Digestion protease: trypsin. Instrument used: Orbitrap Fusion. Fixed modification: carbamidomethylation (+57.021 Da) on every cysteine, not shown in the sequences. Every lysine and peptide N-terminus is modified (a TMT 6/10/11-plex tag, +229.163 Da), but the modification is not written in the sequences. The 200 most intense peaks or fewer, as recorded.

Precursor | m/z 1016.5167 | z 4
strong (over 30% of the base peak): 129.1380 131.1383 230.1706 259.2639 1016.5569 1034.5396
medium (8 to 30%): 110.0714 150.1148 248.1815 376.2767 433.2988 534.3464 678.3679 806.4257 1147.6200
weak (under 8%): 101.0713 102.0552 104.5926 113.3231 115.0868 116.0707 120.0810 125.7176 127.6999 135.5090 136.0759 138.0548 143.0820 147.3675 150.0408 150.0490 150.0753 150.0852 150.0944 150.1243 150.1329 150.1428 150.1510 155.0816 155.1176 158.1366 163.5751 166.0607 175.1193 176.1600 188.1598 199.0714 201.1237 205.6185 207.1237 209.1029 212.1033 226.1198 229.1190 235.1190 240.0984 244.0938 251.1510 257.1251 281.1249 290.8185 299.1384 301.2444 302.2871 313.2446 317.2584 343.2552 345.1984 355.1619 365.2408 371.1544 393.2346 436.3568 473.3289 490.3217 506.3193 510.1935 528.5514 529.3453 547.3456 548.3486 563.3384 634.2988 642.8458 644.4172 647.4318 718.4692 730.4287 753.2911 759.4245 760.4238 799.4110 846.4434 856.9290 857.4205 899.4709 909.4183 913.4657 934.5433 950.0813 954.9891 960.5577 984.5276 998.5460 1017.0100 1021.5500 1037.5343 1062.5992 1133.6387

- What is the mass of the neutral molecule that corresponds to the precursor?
  4062.038 Da [(m/z − 1.00728) × 4].

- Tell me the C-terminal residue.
  Lysine, written K.

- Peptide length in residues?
  Its length is 33 residues.

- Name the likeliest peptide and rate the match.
  YLGDQIDIHAGGQDLTFPHHENEIAQSEALTGK
ID confidence: 99%
Other candidates: nothing close

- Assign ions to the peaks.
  {"101.0713": "immonium Q", "102.0552": "immonium E", "110.0714": "immonium H", "120.0810": "immonium F", "129.1380": "reporter", "131.1383": "reporter", "136.0759": "immonium Y", "201.1237": "int(ID-CO)", "207.1237": "int(PH-CO)", "209.1029": "int(HA)", "229.1190": "int(ID)", "230.1706": "whole tag", "235.1190": "int(PH)", "244.0938": "int(DQ)", "251.1510": "int(IH)", "365.2408": "a1", "376.2767": "y1", "393.2346": "b1", "433.2988": "y2", "506.3193": "b2", "510.1935": "int(HENE)", "534.3464": "y3", "563.3384": "b3", "642.8458": "b9^2", "647.4318": "y4", "678.3679": "b4", "718.4692": "y5", "799.4110": "b13^2", "806.4257": "b5", "856.9290": "b14^2", "913.4657": "b15^2", "934.5433": "y7", "954.9891": "b16-H2O^2", "1034.5396": "b7", "1037.5343": "b17^2", "1062.5992": "y8", "1133.6387": "y9", "1147.6200": "b8"}

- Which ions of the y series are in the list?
  y1, y2, y3, y4, y5, y7, y8 and y9.

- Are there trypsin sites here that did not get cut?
  Missed cleavages: none.

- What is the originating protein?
  Cysteine--tRNA ligase (cysS, Q06752), residues 216 to 248.